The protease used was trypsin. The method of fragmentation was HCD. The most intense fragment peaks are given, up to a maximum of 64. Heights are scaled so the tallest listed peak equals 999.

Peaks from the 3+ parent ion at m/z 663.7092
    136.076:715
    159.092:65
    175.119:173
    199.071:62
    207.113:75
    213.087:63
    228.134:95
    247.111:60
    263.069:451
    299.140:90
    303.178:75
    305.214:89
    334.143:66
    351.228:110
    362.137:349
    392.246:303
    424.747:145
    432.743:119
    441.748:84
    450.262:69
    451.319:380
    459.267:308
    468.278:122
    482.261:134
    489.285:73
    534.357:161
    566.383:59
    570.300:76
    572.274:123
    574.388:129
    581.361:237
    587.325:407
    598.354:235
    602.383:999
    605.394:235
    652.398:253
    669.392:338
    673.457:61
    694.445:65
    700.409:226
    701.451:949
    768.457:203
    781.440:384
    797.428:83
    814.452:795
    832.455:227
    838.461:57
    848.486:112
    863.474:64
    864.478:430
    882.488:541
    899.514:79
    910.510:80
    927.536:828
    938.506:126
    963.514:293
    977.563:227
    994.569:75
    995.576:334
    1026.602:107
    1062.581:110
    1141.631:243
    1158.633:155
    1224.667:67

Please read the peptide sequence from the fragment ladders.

The precursor has m/z 663.7092 and charge 3+, which gives a neutral mass of 1988.106 Da.

y ions: C-terminus first, starting mass water plus a proton (19.018):
y1 175.119: +156.101 = R
y2 303.178: +128.059 = Q
y ion 459.267: +156.089 = a gap, perhaps R, or G + V
y ion 587.325: +128.058 = Q
y ion 700.409: +113.084 = L/I
y ion 814.452: +114.043 = N
y ion 927.536: +113.084 = L/I
y ion 1026.602: +99.066 = V
y ion 1141.631: +115.029 = D
Gap between the last y ion and the whole peptide (MH+): 847.48 = a gap, left open

b ions in order from the N-terminus, measured from a proton (1.007):
b1 392.246: +391.239 = S with the terminal +304.21
b3 602.383: +210.137 = a gap, perhaps L/I + P
b4 701.451: +99.068 = V
b5 848.486: +147.035 = M(+15.99)
b6 963.514: +115.028 = D
b7 1062.581: +99.067 = V

That gives [TMTpro]-S(210.137 Da)VM[Oxidation]DVLNLQ(156.089 Da)QR; these steps do not settle the rest. L stands for leucine or isoleucine, which have the same mass.

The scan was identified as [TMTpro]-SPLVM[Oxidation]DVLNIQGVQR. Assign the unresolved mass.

- PL: calculated 210.137, observed 210.137
- GV: calculated 156.090, observed 156.089
The whole peptide comes to 1988.105 Da, against 1988.106 measured.

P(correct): 99%
Fragment ions:
m/z 175.119: y1
m/z 228.134: int LN
m/z 247.111: int VM[Oxidation]
m/z 263.069: int M[Oxidation]D
m/z 303.178: y2
m/z 305.214: tag ion
m/z 362.137: int VM[Oxidation]D
m/z 392.246: b1
m/z 459.267: y4
m/z 570.300: y5-NH3
m/z 572.274: int PLVM[Oxidation]D
m/z 574.388: a3
m/z 587.325: y5
m/z 602.383: b3
m/z 673.457: a4
m/z 700.409: y6
m/z 701.451: b4
m/z 797.428: y7-NH3
m/z 814.452: y7
m/z 848.486: b5
m/z 899.514: b6-CH4SO
m/z 910.510: y8-NH3
m/z 927.536: y8
m/z 963.514: b6
m/z 1026.602: y9
m/z 1062.581: b7
m/z 1141.631: y10
m/z 1224.667: y11-CH4SO